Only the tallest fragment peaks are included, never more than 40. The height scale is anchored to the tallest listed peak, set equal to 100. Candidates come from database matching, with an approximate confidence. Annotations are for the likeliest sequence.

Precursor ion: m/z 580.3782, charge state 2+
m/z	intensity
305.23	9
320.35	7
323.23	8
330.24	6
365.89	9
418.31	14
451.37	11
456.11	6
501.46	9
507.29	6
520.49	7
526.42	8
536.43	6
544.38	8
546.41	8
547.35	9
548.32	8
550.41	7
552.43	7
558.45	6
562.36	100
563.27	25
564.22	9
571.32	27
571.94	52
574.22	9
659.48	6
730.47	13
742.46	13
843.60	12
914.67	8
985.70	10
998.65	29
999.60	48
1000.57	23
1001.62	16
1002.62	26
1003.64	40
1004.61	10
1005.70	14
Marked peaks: 501.46 (y5) | 742.46 (y7) | 418.31 (b1) | 546.41 (b2) | 659.48 (b3) | 730.47 (b4) | 843.60 (b5) | 914.67 (b6) | 985.70 (b7) | 571.32 (precursor-H2O²⁺)
Rank 1: (+304.21)-LQLALAAR
Posterior probability: 99%
Modifications: a TMTpro tag on the N-terminus; Molecular formula: C46[13C]7H95N13[15N]2O13; Calculated monoisotopic mass: 1158.7409 Da; Precursor mass error: +0.8 ppm; Share of listed intensity explained: 18%; Backbone bonds with an ion: 7 of 7; Precursor neutral mass: 1158.742 Da; Stretches of unproven order: none

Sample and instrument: The material is from Drosophila melanogaster. Experimental condition: material: larval brain; extract: streptavidin pull-down of biotinylated proteins. Proteolytic enzyme: trypsin. Acquired on Orbitrap Fusion Lumos with CID. Fragments were measured at unit resolution, so match them within 0.5 m/z.